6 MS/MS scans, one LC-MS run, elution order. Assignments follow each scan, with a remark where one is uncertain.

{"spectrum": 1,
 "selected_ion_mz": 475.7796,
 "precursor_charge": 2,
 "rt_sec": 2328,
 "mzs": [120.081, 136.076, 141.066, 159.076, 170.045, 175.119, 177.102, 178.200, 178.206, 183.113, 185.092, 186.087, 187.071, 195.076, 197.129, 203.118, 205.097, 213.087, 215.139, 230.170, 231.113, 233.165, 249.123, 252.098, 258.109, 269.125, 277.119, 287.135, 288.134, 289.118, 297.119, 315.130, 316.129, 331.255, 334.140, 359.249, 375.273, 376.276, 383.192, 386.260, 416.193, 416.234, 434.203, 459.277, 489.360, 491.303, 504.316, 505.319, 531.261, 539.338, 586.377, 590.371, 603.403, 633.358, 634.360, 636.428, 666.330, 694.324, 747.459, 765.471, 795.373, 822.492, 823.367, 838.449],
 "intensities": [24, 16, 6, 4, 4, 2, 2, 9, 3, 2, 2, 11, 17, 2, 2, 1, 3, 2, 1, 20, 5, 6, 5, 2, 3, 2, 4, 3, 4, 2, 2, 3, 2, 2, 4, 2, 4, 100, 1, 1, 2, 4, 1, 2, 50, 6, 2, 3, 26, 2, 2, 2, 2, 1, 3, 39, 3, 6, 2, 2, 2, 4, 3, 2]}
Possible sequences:
* GAGEFIK[TMT6plex], probability 0.98
Mods: a TMT 6/10/11-plex tag on K7
Molecular formula: C41[13C]4H72N9[15N]O12
Calculated mass: 949.5436 Da
Protein match: Chloride channel CLIC-like protein 1 (Clcc1, Q99LI2)
Marked peaks:
ion	m/z
y1	376.276
y2	489.360
y3	636.428
Imm-F	120.081
whole tag	230.170
internal GE	187.071
b3	186.087
internal EF-CO	249.123
internal GE-CO	159.076
y5	822.492
internal GEF	334.140
internal EF	277.119
a4	287.135
b4	315.130
internal AGE	258.109
b4-H2O	297.119
y1-NH3	359.249
internal GEF-H2O	316.129
y4	765.471
y4-H2O	747.459

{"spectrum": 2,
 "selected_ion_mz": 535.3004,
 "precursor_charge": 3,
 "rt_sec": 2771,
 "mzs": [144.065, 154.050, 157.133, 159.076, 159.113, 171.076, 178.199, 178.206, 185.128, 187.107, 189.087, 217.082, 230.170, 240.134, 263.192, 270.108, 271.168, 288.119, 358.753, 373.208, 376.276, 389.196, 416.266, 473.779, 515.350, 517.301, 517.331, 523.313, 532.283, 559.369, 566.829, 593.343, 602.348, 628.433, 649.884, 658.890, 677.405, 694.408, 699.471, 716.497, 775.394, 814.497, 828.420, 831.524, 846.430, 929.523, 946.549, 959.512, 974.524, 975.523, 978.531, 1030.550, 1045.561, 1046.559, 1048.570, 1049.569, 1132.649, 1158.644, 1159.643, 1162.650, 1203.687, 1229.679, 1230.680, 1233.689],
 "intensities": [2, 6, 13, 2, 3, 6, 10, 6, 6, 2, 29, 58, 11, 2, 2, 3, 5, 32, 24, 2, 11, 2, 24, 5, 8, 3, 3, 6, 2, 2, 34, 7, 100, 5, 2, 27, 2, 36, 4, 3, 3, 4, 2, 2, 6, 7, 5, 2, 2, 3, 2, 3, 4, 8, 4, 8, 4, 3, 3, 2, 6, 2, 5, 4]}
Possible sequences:
* SEAIASVDDAIRK[TMT6plex], probability 0.99
Mods: a TMT 6/10/11-plex tag on K13
Molecular formula: C65[13C]4H119N18[15N]O24
Calculated mass: 1602.8780 Da
Protein match: Epidermal growth factor receptor kinase substrate 8-like protein 2 (Eps8l2, Q99K30)
Marked peaks:
ion	m/z
y9²⁺	602.348
b2	217.082
y11²⁺	694.408
y8²⁺	566.829
b3	288.119
a2	189.087
y10²⁺	658.890
y5²⁺	416.266
y4²⁺	358.753
internal AI-CO	157.133
y1	376.276
whole tag	230.170
y2-NH3	515.350
y9-H2O²⁺	593.343
y6-NH3	929.523
internal AI	185.128
y7²⁺	523.313
y9	1203.687
y3-NH3	628.433
y6	946.549
y6²⁺	473.779
y8	1132.649
y4-NH3	699.471
y5-NH3	814.497
y4	716.497
b3-H2O	270.108
internal SV-CO	159.113
y10-H2O²⁺	649.884
y5	831.524
internal AS	159.076
internal SV	187.107

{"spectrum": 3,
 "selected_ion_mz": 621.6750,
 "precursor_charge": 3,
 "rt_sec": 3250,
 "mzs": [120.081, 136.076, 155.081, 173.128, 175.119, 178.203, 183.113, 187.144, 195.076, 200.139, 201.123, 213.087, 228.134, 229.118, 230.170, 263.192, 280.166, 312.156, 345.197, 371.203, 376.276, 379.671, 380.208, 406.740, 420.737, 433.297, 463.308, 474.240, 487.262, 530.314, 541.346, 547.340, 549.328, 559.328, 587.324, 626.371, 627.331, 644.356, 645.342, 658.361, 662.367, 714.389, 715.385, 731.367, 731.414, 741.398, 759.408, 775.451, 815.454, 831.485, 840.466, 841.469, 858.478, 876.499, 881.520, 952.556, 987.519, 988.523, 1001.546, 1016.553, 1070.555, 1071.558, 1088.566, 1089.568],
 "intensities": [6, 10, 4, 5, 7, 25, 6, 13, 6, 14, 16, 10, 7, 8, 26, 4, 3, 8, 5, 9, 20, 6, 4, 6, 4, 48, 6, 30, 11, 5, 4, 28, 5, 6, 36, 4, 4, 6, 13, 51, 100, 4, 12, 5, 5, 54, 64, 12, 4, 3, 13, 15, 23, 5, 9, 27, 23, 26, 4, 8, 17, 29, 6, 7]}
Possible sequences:
* [TMT6plex]-DEIATVETIN[Deamidated]NGK[TMT6plex], probability 0.90
* [TMT6plex]-DEIATVETINN[Deamidated]GK[TMT6plex], probability 0.05
Mods: a TMT 6/10/11-plex tag on the N-terminus, deamidation on N10 and a TMT 6/10/11-plex tag on K13
Molecular formula: C74[13C]8H137N17[15N]2O29
Calculated mass: 1862.0039 Da
Protein match: 4-trimethylaminobutyraldehyde dehydrogenase (Aldh9a1, Q9JLJ2)
Marked peaks (best match):
ion	m/z
y4	662.367
b5	759.408
b5-H2O	741.398
b4	658.361
y2	433.297
b3	587.324
b2	474.240
y3	547.340
y7-NH3	988.523
whole tag	230.170
b7	987.519
b6	858.478
y1	376.276
b8-H2O	1070.555
internal TV	201.123
y4-NH3	645.342
b6-H2O	840.466
y5	775.451
internal VE	229.118
b8 iso1	1089.568
internal TV-H2O	183.113
a3	559.328
b8	1088.566
y4-H2O	644.356
internal TV-CO	173.128
b1	345.197
y6	876.499
y3-NH3	530.314
a5	731.414

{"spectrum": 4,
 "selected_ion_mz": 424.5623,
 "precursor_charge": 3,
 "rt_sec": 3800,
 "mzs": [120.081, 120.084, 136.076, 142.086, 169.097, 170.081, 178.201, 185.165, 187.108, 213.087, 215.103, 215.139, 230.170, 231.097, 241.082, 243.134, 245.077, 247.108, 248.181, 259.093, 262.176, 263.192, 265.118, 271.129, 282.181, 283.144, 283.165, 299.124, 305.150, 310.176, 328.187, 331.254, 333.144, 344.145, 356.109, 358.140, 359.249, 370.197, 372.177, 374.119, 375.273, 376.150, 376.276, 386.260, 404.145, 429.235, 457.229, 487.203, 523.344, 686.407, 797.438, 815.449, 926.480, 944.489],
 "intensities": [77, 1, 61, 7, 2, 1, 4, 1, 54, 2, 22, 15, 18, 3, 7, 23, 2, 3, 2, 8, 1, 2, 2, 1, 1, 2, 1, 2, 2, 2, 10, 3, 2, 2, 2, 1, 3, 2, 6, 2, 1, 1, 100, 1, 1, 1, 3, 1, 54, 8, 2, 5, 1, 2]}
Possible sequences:
* DVIEEYFK[TMT6plex], probability 0.99
Mods: a TMT 6/10/11-plex tag on K8
Molecular formula: C57[13C]4H91N10[15N]O18
Calculated mass: 1270.6648 Da
Protein match: Small ribosomal subunit protein eS12 (Rps12, P63323)
Marked peaks:
ion	m/z
y1	376.276
Imm-F	120.081
Imm-Y	136.076
a2	187.108
y2	523.344
internal IE	243.134
b2	215.103
whole tag	230.170
internal IE-CO	215.139
b3	328.187
internal EE	259.093
y3	686.407
internal EE-H2O	241.082
internal IEE	372.177
y4	815.449
b4	457.229
y1-NH3	359.249
internal EE-CO	231.097
y4-H2O	797.438
b3-H2O	310.176
y5	944.489
y2²⁺	262.176
y5-H2O	926.480
a4	429.235

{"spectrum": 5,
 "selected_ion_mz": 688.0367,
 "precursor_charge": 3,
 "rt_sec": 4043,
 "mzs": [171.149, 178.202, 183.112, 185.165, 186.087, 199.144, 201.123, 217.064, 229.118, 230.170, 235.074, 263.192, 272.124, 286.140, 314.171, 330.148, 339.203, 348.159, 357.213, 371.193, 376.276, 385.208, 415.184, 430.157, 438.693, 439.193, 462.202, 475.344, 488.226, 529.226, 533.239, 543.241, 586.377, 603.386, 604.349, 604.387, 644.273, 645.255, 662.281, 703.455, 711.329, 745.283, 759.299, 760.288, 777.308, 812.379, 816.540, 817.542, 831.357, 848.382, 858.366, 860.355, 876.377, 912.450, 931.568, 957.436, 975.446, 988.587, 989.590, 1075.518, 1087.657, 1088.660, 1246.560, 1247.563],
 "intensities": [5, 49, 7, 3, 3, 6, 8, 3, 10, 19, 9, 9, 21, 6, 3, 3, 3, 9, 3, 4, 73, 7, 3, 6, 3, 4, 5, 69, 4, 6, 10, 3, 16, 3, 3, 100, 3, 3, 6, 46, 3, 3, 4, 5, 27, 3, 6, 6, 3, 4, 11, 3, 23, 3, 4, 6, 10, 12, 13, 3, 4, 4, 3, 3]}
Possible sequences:
* M[Oxidation]SINAEDVVVGDLVEVK[TMT6plex], probability 0.99
Mods: oxidation on M1 and a TMT 6/10/11-plex tag on K17
Molecular formula: C86[13C]4H153N20[15N]O31S
Calculated mass: 2061.0867 Da
Protein match: Sodium/potassium-transporting ATPase subunit alpha-1 (Atp1a1, Q8VDN2)
Marked peaks:
ion	m/z
y3	604.387
y1	376.276
y2	475.344
y4	703.455
b7	777.308
b8	876.377
internal VGD	272.124
whole tag	230.170
y3-H2O	586.377
y7 iso1	989.590
y7	988.587
b8-H2O	858.366
internal DL	229.118
b9	975.446
b5	533.239
b3	348.159
b2	235.074
internal SI	201.123
internal VGDL	385.208
internal SI-H2O	183.112
internal GDL	286.140
b6	662.281
internal VV	199.144
b9-H2O	957.436
y5	816.540
internal NAED	430.157
internal VV-CO	171.149
b7-NH3	760.288
b4	462.202
a8	848.382
y6	931.568
internal VVGD	371.193
y8 iso1	1088.660
b7-H2O	759.299
y8	1087.657
b6-NH3	645.255
internal NA	186.087
internal AEDV	415.184
b3-H2O	330.148
b12 iso1	1247.563
b6-H2O	644.273
b2-H2O	217.064
b12	1246.560
b8-CH4SO	812.379
internal DVV	314.171

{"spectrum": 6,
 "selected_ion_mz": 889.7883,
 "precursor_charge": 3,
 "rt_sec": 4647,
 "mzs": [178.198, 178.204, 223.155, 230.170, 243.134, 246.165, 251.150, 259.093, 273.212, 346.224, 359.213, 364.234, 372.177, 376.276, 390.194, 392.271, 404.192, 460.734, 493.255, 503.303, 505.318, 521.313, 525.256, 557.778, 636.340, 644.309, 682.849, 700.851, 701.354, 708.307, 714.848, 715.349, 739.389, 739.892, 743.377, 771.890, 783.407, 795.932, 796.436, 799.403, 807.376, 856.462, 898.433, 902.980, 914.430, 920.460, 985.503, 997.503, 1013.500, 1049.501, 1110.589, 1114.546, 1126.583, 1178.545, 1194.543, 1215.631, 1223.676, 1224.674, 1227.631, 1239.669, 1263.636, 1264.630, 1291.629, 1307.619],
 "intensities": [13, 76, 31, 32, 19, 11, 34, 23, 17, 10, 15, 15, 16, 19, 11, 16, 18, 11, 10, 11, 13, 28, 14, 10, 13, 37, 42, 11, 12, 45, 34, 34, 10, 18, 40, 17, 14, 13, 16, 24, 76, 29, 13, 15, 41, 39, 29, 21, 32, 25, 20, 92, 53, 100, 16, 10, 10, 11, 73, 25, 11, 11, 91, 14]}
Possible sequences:
* [TMT6plex]-ESM[Dioxidation]DVLEELHILVDYDEK[TMT6plex], probability 0.35
Marked peaks:
ion	m/z
whole tag	230.170
y6	997.503
y7	1110.589
y1	376.276
b8	1194.543
b1	359.213
y4	783.407
b9	1307.619
y2	505.318
y5	898.433
y8 iso1	1224.674
y8	1223.676

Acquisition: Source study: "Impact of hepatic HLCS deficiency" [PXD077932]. The sample comes from Mus musculus. Sample details: run type: fraction series; material: liver; genotype: Hlcs floxed; time: 24 h fasted; tmt mix: eGFP-injected control and iCre-injected Hlcs liver knockout; fraction: 23. The enzyme used for digestion was trypsin. MS2 spectra: HCD, acquired on Orbitrap Fusion Lumos.